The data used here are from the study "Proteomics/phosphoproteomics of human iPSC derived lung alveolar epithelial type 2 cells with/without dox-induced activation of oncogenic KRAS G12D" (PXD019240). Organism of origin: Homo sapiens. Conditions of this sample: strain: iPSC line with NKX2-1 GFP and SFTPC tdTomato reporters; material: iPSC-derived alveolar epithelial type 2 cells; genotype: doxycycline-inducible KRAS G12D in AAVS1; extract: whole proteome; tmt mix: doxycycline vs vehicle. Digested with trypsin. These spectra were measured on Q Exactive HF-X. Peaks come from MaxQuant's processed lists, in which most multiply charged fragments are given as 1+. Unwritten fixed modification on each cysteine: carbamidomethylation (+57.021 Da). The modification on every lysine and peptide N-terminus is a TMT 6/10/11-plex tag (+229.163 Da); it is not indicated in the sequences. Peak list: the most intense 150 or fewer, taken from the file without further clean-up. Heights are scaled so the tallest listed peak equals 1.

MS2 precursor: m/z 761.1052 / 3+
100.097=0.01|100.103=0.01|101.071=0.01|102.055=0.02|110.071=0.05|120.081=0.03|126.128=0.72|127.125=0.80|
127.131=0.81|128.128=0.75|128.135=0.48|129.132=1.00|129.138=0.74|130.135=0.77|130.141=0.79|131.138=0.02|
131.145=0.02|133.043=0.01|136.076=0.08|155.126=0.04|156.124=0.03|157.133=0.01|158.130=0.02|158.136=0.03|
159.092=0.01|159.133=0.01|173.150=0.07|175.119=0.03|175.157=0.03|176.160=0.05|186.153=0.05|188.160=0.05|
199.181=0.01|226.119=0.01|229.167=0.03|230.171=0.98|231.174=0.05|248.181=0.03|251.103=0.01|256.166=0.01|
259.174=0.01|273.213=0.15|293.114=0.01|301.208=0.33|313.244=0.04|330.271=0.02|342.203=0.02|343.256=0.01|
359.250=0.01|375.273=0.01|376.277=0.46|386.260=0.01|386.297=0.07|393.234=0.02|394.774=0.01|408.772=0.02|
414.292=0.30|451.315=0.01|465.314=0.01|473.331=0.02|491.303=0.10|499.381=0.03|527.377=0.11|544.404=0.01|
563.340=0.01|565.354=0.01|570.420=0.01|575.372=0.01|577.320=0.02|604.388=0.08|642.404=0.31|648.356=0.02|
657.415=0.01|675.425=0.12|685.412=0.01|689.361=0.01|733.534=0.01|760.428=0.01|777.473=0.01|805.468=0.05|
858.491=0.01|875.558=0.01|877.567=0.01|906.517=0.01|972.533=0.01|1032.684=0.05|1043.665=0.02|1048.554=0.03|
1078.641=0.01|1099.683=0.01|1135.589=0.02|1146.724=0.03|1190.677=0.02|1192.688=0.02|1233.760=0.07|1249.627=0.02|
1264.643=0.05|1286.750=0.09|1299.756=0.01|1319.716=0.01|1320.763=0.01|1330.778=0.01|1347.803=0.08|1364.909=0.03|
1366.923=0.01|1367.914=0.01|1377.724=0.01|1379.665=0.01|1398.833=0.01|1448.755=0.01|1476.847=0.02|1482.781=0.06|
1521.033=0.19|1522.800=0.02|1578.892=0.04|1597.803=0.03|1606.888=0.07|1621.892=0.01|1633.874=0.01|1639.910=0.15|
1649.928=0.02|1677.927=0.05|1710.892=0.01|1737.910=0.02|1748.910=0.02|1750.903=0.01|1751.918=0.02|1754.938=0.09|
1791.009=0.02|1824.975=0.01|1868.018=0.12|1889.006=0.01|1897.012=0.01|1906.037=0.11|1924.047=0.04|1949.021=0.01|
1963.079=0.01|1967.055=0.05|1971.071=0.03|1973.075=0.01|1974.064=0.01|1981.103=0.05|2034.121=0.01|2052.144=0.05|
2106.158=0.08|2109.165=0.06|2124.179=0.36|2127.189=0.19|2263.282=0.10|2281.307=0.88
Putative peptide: ALIDYENSNKALDK
Estimated probability: 0.99
Mods: only the fixed ones
Calculated mass: 2280.2934 Da
Precursor mass error: +0.2 ppm
Backbone bonds with an ion: 13 of 13
From protein: Sorting nexin-5 (SNX5, Q9Y5X3)
Position in protein: 315-328
Protein's organism: Homo sapiens
Observed mass: 2280.294 Da
Identified fragments: 102.055 imm. E, 126.128 tag reporter, 127.125 tag reporter, 127.131 tag reporter, 128.128 tag reporter, 128.135 tag reporter, 129.132 tag reporter, 129.138 tag reporter, 130.135 tag reporter, 130.141 tag reporter, 131.138 tag reporter, 131.145 tag reporter, 136.076 imm. Y, 230.171 whole tag, 231.174 whole tag M+1, 273.213 a1, 293.114 int(YE), 301.208 b1, 342.203 int(LID), 359.250 y1-NH3, 376.277 y1, 386.297 a2, 414.292 b2, 491.303 y2, 499.381 a3, 527.377 b3, 565.354 y6-NH3²⁺, 604.388 y3, 642.404 b4, 657.415 y4-H2O, 675.425 y4, 777.473 a5, 805.468 b5, 1032.684 y5, 1048.554 b7, 1135.589 b8, 1146.724 y6, 1233.760 y7, 1249.627 b9, 1330.778 y8-NH3, 1347.803 y8, 1476.847 y9, 1578.892 a10, 1606.888 b10, 1621.892 y10-H2O, 1639.910 y10, 1649.928 a11, 1677.927 b11, 1737.910 y11-NH3, 1754.938 y11, 1791.009 b12, 1868.018 y12, 1889.006 b13-NH3, 1906.037 b13, 1963.079 y13-H2O, 1981.103 y13, 2281.307 precursor